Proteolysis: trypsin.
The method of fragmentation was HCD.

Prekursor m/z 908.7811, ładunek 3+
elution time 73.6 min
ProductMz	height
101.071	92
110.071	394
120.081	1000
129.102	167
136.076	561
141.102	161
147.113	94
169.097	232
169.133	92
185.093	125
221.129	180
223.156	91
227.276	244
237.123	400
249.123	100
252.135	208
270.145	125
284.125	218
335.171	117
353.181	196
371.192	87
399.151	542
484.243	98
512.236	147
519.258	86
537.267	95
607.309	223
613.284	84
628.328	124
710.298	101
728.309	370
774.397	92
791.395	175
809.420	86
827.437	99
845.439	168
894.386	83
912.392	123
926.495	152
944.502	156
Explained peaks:
immonium Q 101.071
immonium F 120.081
immonium Y 136.076
y2 237.123
PAT-H2O internal 252.135
PAT internal 270.145
PAD internal 284.125
PSPA internal 353.181
PATT internal 371.192
PADD internal 399.151
PADDL internal 512.236
y6 607.309
PADDLT internal 613.284
b7-H2O 628.328
b8 774.397
y8 791.395
b9-H2O 827.437
b9 845.439
b10-H2O 926.495
b10 944.502
Match: TGSITSVQAVYVPADDLTDPSPATTFA
Probability correct: 0.60